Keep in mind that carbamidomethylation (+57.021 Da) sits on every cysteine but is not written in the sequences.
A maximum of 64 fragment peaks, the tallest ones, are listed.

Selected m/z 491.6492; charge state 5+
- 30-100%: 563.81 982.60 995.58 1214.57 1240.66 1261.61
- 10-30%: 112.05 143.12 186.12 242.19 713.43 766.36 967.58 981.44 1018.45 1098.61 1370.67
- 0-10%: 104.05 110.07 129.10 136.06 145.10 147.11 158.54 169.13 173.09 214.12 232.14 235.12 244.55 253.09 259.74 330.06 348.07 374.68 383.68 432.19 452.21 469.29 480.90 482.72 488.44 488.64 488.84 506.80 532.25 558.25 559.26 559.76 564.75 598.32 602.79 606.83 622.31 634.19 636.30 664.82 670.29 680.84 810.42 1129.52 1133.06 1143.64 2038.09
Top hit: GVRPTVRGTAMNPVDHPHGGGEGR - probable
Elemental formula: C101H164N38O32S
Calculated monoisotopic mass: 2453.2095 Da
Error: +0.1 ppm
Explained intensity: 48%
Bonds covered: 9 of 23
From protein: Large ribosomal subunit protein uL2 (rplB, P60424)
Measured neutral mass: 2453.210 Da
Peak assignments:
232.14	y2
532.25	y6
766.36	y8
383.68	y8^2
452.21	y9^2
1018.45	y10
559.26	y11^2
1214.57	y12
995.58	b10
563.81	b11^2
1240.66	b12
374.68	y8-H2O^2
129.10	a2
967.58	a10
145.10	TA-CO internal
173.09	TA internal
235.12	HP internal
253.09	DH internal
104.05	Imm-M
110.07	Imm-H

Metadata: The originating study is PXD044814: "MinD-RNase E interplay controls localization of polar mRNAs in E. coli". Sample species: Escherichia coli. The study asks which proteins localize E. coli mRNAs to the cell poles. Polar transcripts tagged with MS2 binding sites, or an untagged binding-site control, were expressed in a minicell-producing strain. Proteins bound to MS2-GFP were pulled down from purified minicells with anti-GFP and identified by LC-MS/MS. Conditions of this sample: strain: chi1488 (minicell-producing); material: minicells (cell poles); extract: anti-GFP pull-down of MS2-GFP-bound RNA, on-bead tryptic digest. Digest: trypsin. Source instrument: Q Exactive Plus. The software merged each recognised isotope cluster into one peak at charge 1.